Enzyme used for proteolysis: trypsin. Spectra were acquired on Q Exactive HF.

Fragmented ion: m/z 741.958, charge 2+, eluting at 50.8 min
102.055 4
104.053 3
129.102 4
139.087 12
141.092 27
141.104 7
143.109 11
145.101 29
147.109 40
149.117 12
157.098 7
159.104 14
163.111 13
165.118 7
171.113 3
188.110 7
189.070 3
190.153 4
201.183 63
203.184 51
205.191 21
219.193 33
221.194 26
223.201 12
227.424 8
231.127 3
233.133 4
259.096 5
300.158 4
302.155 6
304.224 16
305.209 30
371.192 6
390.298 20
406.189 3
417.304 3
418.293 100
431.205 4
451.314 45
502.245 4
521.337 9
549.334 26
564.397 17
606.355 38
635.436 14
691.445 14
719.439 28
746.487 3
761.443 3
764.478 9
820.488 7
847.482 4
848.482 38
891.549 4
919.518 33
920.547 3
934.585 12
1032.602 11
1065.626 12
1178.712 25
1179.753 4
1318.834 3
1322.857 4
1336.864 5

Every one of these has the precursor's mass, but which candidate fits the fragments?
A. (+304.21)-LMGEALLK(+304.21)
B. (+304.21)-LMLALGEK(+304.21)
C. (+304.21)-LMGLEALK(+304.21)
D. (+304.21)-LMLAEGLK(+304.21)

C, that is, (+304.21)-LMGLEALK(+304.21). How many b and y ions does each candidate match? 9 for A, 6 for B, 13 for C and 8 for D.

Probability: 0.99
What each peak is: 102.055 (Imm-E); 104.053 (Imm-M); 171.113 (int(GL)); 189.070 (int(MG)); 305.209 (cleaved tag); 371.192 (int(GLEA)); 390.298 (a1); 418.293 (b1); 451.314 (y1); 521.337 (a2); 549.334 (b2); 564.397 (y2); 606.355 (b3); 635.436 (y3); 691.445 (a4); 719.439 (b4); 764.478 (y4); 820.488 (a5); 848.482 (b5); 919.518 (b6); 934.585 (y6); 1032.602 (b7); 1065.626 (y7)